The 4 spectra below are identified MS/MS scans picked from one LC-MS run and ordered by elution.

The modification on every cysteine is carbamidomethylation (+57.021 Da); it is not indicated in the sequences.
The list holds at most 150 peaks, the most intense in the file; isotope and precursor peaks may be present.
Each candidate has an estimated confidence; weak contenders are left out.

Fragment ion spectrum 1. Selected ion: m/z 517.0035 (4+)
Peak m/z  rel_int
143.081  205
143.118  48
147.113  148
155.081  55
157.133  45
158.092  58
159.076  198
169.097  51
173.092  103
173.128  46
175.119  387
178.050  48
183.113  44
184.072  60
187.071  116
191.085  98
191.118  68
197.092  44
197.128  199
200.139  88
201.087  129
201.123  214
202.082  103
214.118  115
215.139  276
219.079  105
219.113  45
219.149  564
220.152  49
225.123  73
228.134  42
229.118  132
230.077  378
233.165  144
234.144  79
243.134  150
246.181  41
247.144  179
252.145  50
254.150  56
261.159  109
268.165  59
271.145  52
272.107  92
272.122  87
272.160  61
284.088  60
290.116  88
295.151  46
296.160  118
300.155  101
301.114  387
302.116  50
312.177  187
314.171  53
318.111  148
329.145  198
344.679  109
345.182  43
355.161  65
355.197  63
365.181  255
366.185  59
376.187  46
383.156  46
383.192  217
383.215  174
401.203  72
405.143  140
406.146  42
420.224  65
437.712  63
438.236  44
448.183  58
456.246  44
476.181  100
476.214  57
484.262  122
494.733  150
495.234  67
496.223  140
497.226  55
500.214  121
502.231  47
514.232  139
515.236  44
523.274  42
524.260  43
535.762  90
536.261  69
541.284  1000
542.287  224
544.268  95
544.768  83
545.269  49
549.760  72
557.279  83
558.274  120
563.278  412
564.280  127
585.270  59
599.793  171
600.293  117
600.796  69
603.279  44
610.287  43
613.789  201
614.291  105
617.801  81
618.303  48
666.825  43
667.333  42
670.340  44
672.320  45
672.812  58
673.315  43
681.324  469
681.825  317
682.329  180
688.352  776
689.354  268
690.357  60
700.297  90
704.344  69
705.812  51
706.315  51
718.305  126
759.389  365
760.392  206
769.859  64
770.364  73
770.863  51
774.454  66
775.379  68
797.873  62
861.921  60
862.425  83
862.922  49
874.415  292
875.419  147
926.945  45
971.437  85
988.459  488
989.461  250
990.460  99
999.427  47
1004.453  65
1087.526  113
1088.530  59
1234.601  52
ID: ELASMADIFVNDAFGTAHR
Probability correct: 0.90
Elemental formula: C90H137N25O29S; Theoretical neutral mass: 2063.9735 Da; Species: Thermoclostridium stercorarium; Neutral mass: 2063.985 Da
Annotation:
155.081  int. TA-H2O
158.092  y1-NH3
159.076  int. AS
173.092  int. TA
175.119  y1
187.071  int. AD
191.085  int. SM-CO
191.118  int. AF-CO
201.123  int. DI-CO
202.082  int. ND-CO
214.118  int. VN
215.139  a2
219.079  int. SM
219.113  int. AF
219.149  int. FV-CO
220.152  int. FV-CO isotope
225.123  b2-H2O
229.118  int. DI
230.077  int. ND
233.165  int. IF-CO
243.134  b2
247.144  int. FV
254.150  int. LAS-H2O
261.159  int. IF
271.145  y5 2+
272.107  int. ASM-H2O
272.160  int. LAS
290.116  int. ASM
295.151  y2-NH3
296.160  b3-H2O
300.155  int. ADI
301.114  int. NDA
302.116  int. NDA isotope
312.177  y2
314.171  b3
318.111  int. MAD
329.145  int. VND
344.679  y6 2+
345.182  y6 2+ isotope
376.187  int. DIF
383.192  b4-H2O
383.215  y3
401.203  b4
405.143  int. SMAD
406.146  int. SMAD isotope
437.712  y8 2+
448.183  int. NDAF
476.214  int. FVND
484.262  y4
494.733  y9 2+
495.234  y9 2+ isotope
514.232  b5-H2O
515.236  b5-H2O isotope
523.274  y5-H2O
524.260  y5-NH3
541.284  y5
542.287  y5 isotope
544.268  y10 2+
544.768  y10 2+ isotope
545.269  y10 2+ 2nd isotope
585.270  b6-H2O
603.279  b6
617.801  y11 2+
618.303  y11 2+ isotope
670.340  y6-H2O
688.352  y6
689.354  y6 isotope
690.357  y6 2nd isotope
700.297  b7-H2O
718.305  b7
759.389  y7
760.392  y7 isotope
874.415  y8
875.419  y8 isotope
971.437  y9-NH3
988.459  y9
989.461  y9 isotope
990.460  y9 2nd isotope
1087.526  y10
1088.530  y10 isotope
1234.601  y11

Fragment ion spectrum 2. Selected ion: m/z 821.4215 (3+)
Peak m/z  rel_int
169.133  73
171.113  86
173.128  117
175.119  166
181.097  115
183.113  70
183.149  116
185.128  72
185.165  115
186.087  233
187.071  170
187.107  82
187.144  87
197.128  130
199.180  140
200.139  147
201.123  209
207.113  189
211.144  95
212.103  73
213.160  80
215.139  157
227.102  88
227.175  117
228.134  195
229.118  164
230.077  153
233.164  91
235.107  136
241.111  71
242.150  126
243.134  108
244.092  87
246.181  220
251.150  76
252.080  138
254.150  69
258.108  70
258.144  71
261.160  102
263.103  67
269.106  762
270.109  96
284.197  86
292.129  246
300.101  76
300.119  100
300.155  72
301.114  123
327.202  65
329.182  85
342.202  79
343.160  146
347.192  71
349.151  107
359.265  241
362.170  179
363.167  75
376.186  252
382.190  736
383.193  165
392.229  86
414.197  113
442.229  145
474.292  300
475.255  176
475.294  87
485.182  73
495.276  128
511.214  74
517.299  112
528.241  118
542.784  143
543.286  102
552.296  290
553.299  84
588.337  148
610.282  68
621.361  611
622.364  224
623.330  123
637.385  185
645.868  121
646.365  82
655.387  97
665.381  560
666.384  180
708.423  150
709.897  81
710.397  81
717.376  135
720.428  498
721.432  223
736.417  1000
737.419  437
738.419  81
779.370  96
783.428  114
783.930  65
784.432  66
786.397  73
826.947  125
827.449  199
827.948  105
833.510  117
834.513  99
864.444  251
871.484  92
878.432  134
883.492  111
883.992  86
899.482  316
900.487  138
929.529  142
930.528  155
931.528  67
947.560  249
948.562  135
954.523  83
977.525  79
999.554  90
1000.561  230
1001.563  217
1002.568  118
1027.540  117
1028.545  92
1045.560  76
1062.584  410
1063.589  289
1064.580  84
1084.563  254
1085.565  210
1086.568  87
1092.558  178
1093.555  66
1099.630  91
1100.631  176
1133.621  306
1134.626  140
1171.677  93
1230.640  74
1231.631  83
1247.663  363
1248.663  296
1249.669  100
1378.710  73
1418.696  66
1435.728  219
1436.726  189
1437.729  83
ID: MHLLGLAYQGMNADNLVFDLVK
Probability correct: 0.99
Elemental formula: C111H176N28O31S2; Theoretical neutral mass: 2461.2498 Da; Species: Methanothermobacter thermautotrophicus; Neutral mass: 2461.243 Da
Annotation:
171.113  int. LG
185.128  int. LA
185.165  int. LV-CO
186.087  int. QG
187.071  int. AD
199.180  int. LL-CO
200.139  int. NL-CO
201.123  int. DL-CO
207.113  int. AY-CO
213.160  int. LV
227.175  int. LL
228.134  int. NL
229.118  int. DL
230.077  int. DN
235.107  int. AY
241.111  a2
242.150  int. GLA
246.181  y2
251.150  int. HL
263.103  int. FD
269.106  b2
270.109  b2 isotope
284.197  int. LLG
292.129  int. YQ
301.114  int. NAD
327.202  int. NLV
343.160  int. DNL
349.151  int. YQG
359.265  y3
362.170  int. VFD
363.167  int. AYQ
376.186  int. FDL
382.190  b3
383.193  b3 isotope
414.197  int. ADNL
442.229  int. DNLV
474.292  y4
475.255  int. LVFD
475.294  y4 isotope
495.276  b4
542.784  b10 2+
543.286  b10 2+ isotope
552.296  b5
553.299  b5 isotope
621.361  y5
622.364  y5 isotope
637.385  a6
665.381  b6
666.384  b6 isotope
708.423  a7
720.428  y6
721.432  y6 isotope
736.417  b7
737.419  b7 isotope
738.419  b7 2nd isotope
833.510  y7
834.513  y7 isotope
871.484  a8
899.482  b8
900.487  b8 isotope
930.528  y8-NH3
931.528  y8-NH3 isotope
947.560  y8
948.562  y8 isotope
1027.540  b9
1028.545  b9 isotope
1045.560  y9-NH3
1062.584  y9
1063.589  y9 isotope
1084.563  b10
1085.565  b10 isotope
1086.568  b10 2nd isotope
1133.621  y10
1134.626  y10 isotope
1230.640  y11-NH3
1231.631  prec 2+
1247.663  y11
1248.663  y11 isotope
1249.669  y11 2nd isotope
1378.710  y12
1418.696  y13-NH3
1435.728  y13
1436.726  y13 isotope
1437.729  y13 2nd isotope

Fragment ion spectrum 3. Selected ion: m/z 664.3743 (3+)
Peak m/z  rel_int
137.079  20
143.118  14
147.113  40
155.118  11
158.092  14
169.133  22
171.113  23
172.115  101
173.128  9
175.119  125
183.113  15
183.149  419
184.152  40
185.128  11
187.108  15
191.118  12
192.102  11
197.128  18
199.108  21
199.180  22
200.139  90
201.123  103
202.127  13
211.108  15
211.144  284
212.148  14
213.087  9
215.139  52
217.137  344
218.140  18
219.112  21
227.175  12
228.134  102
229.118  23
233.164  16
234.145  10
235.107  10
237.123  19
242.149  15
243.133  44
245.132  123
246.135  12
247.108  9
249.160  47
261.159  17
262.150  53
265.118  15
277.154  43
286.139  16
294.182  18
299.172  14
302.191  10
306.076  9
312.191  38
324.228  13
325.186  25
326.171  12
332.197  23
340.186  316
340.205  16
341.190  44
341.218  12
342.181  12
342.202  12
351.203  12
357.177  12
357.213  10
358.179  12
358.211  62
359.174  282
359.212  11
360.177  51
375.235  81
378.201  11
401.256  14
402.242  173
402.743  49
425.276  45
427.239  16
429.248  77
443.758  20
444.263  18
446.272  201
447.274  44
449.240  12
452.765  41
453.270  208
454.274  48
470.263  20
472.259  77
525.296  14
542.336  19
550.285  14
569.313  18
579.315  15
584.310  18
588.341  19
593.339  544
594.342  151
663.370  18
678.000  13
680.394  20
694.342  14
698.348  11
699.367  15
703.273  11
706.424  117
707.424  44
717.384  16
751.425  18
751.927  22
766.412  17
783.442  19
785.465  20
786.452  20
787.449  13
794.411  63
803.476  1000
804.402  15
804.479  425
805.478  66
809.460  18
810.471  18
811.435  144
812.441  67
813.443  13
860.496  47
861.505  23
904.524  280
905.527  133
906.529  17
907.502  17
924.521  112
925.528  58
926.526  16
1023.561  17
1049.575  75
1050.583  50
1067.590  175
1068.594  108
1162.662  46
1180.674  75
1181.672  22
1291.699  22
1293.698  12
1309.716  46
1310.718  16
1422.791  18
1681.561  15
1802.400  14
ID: MLNLPLELYTPIFAISR
Probability correct: 0.99
Elemental formula: C94H151N21O24S; Theoretical neutral mass: 1990.0962 Da; Species: Acetivibrio thermocellus; Neutral mass: 1990.101 Da
Annotation:
158.092  y1-NH3
171.113  int. TP-CO
173.128  int. IS-CO
175.119  y1
183.113  int. IS-H2O
183.149  int. LP-CO
184.152  int. LP-CO isotope
185.128  int. AI
191.118  int. FA-CO
199.108  int. TP
200.139  int. LN-CO
201.123  int. IS
202.127  int. IS isotope
211.144  int. LP
212.148  int. LP isotope
215.139  int. LE-CO
217.137  a2
218.140  a2 isotope
219.112  int. FA
228.134  int. LN
233.164  int. IF-CO
237.123  int. YT-CO
243.133  int. LE
245.132  b2
246.135  b2 isotope
247.108  int. YT-H2O
249.160  int. LY-CO
261.159  int. IF
262.150  y2
265.118  int. YT
277.154  int. LY
294.182  int. TPI-H2O
312.191  int. TPI
324.228  int. LPL
325.186  int. NLP
332.197  int. IFA
340.186  int. PLE
341.190  int. PLE isotope
341.218  int. LNL
358.211  y3-NH3
359.174  b3
359.212  y3-NH3 isotope
360.177  b3 isotope
375.235  y3
378.201  int. LYT
402.242  y7 2+
402.743  y7 2+ isotope
429.248  y4-NH3
443.758  y8-H2O 2+
444.263  a4
446.272  y4
447.274  y4 isotope
452.765  y8 2+
453.270  int. LPLE
454.274  int. LPLE isotope
472.259  b4
525.296  y9-H2O 2+
542.336  int. PIFAI
569.313  b5
593.339  y5
594.342  y5 isotope
706.424  y6
707.424  y6 isotope
717.384  int. PLELYT
751.425  y13-H2O 2+
751.927  y13-H2O 2+ isotope
783.442  a7
785.465  y7-H2O
786.452  y7-NH3
787.449  y7-NH3 isotope
794.411  b7-NH3
803.476  y7
804.479  y7 isotope
805.478  y7 2nd isotope
811.435  b7
812.441  b7 isotope
813.443  b7 2nd isotope
904.524  y8
905.527  y8 isotope
906.529  y8 2nd isotope
907.502  b8-NH3
924.521  b8
925.528  b8 isotope
926.526  b8 2nd isotope
1049.575  y9-H2O
1050.583  y9-H2O isotope
1067.590  y9
1068.594  y9 isotope
1162.662  y10-H2O
1180.674  y10
1181.672  y10 isotope
1291.699  y11-H2O
1309.716  y11
1310.718  y11 isotope
1422.791  y12

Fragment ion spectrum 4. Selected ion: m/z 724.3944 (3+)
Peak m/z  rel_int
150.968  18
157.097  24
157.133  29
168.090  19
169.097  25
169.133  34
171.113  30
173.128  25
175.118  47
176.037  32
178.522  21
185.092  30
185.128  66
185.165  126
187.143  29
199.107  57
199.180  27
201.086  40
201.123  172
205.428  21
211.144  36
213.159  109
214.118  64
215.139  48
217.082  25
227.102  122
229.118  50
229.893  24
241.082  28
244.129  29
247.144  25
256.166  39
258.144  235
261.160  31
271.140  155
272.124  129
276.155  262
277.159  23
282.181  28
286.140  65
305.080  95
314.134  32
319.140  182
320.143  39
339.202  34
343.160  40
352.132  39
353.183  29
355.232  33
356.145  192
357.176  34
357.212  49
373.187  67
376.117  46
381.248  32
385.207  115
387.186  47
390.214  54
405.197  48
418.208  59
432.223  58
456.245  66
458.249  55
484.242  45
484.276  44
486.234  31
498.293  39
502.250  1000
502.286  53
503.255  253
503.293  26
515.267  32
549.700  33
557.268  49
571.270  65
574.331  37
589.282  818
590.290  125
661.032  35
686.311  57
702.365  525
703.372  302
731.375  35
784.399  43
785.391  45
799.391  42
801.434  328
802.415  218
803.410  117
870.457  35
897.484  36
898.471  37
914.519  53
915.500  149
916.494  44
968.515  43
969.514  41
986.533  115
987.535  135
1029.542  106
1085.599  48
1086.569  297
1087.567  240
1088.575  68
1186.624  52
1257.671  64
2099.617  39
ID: VNGFIAEALAVGDLVLSPEEK
Probability correct: 0.99
Elemental formula: C98H159N23O32; Theoretical neutral mass: 2170.1522 Da; Species: Acetivibrio thermocellus; Neutral mass: 2170.161 Da
Annotation:
157.097  int. VG
157.133  int. IA-CO
171.113  int. AV
173.128  int. LS-CO
185.092  int. SP
185.128  int. IA
185.165  int. LV-CO
199.107  int. PE-CO
201.086  int. AE
201.123  int. LS
213.159  int. LV
214.118  b2
227.102  int. PE
229.118  int. DL
256.166  int. ALA
258.144  y2-H2O
261.160  int. FI
271.140  b3
272.124  int. AEA
276.155  y2
277.159  y2 isotope
286.140  y5-H2O 2+
314.134  int. SPE
319.140  int. NGF
320.143  int. NGF isotope
343.160  int. AVGD
355.232  int. ALAV
356.145  int. PEE
385.207  int. IAEA
387.186  y3-H2O
390.214  a4
405.197  y3
418.208  b4
432.223  int. NGFI
484.242  y4-H2O
502.250  y4
503.255  y4 isotope
571.270  y5-H2O
589.282  y5
590.290  y5 isotope
702.365  y6
703.372  a7
731.375  b7
784.399  b8-H2O
785.391  b8-NH3
801.434  y7
802.415  b8
897.484  b9-H2O
898.471  b9-NH3
914.519  y8
915.500  b9
968.515  b10-H2O
969.514  b10-H2O isotope
986.533  b10
987.535  b10 isotope
1029.542  y9
1085.599  b11
1086.569  y10
1087.567  y10 isotope
1088.575  y10 2nd isotope

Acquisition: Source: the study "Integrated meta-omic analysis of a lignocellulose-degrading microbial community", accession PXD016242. Sample conditions: organism: SEM1b microbial consortium (Ruminiclostridium thermocellum, Coprothermobacter proteolyticus, Methanothermobacter thermautotrophicus and others); material: cells from culture; medium: spruce cellulose medium; time: 13 h. The sample was digested using trypsin. The instrument in this experiment was Q Exactive; ions were fragmented by HCD.